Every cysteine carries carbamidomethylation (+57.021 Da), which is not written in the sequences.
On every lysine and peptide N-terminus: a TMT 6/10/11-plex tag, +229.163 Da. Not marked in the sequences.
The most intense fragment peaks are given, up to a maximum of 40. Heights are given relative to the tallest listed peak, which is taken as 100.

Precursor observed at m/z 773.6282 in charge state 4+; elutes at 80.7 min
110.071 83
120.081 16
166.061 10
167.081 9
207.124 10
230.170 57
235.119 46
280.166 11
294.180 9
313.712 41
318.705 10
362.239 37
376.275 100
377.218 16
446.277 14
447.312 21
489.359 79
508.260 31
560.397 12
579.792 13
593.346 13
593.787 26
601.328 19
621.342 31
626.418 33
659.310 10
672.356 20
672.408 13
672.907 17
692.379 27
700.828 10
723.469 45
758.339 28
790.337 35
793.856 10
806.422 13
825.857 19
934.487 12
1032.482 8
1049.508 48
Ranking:
- YDLANQDHMM[+15.9949]DAPPLS[+79.9663]PFPHIK: moderate
- YDLANQDHM[+15.9949]MDAPPLS[+79.9663]PFPHIK: very low
The fragments leave the site open.
Protein's organism: Homo sapiens
Fragment ions (best match):
imm(H) 110.071
imm(F) 120.081
PH-CO internal 207.124
cleaved tag 230.170
PH internal 235.119
y3^2+ 313.712
y4^2+ 362.239
y1 376.275
y2 489.359
b2 508.260
a3 593.346
b8^2+ 593.787
b3 621.342
y3 626.418
b9^2+ 659.310
y10-H3PO4^2+ 672.408
y10-H3PO4^2+ 13C 672.907
b4 692.379
y4 723.469
b11^2+ 790.337
b5 806.422
b12^2+ 825.857
b6 934.487
b7-NH3 1032.482
b7 1049.508

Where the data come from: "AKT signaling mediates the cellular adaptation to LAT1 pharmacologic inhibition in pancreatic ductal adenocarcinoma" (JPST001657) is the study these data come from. Organism(s): Homo sapiens. enzyme=trypsin. Mass spectrometer used: Q Exactive.